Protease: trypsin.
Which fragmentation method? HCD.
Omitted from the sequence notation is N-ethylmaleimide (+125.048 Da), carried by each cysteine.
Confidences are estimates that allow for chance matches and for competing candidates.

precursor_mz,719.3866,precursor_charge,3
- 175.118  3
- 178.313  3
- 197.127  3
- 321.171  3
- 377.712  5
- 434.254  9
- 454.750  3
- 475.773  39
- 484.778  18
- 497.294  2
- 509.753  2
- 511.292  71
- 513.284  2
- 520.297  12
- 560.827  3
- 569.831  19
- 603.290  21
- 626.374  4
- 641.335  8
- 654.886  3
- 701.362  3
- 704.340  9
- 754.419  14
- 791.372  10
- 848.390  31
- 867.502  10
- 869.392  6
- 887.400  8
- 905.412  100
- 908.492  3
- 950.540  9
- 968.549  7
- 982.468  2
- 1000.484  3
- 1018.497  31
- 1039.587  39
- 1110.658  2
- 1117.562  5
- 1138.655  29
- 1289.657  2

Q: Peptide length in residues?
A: 20 residues in total.

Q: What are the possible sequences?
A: RVQEQILTAVLGGSTPAMER
How sure: 0.99
Close rivals: none found

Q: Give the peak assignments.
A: y9 (905.412), b9-18^2 (511.292), b9 (1039.587), b8-18^2 (475.773), y8 (848.390), y10 (1018.497), b10 (1138.655), y5 (603.290), b10^2 (569.831), b8^2 (484.778), b6 (754.419), b9^2 (520.297), y7 (791.372), b7 (867.502), b7^2 (434.254), y6 (704.340), b8-18 (950.540), b5 (641.335), y9-18 (887.400), b8 (968.549), b6^2 (377.712), y11 (1117.562), b11^2 (626.374), b12^2 (654.886), b5^2 (321.171), y10-18 (1000.484), y1 (175.118), b10-18^2 (560.827), y13 (1289.657), a10 (1110.658), y10^2 (509.753)

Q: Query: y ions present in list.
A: y1, y5, y6, y7, y8, y9, y10, y11 and y13.

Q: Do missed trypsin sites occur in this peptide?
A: 1: after R1.

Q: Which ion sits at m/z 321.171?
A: The peak at m/z 321.171 belongs to b5^2, i.e. the first 5 residues (RVQEQ), charge 2+.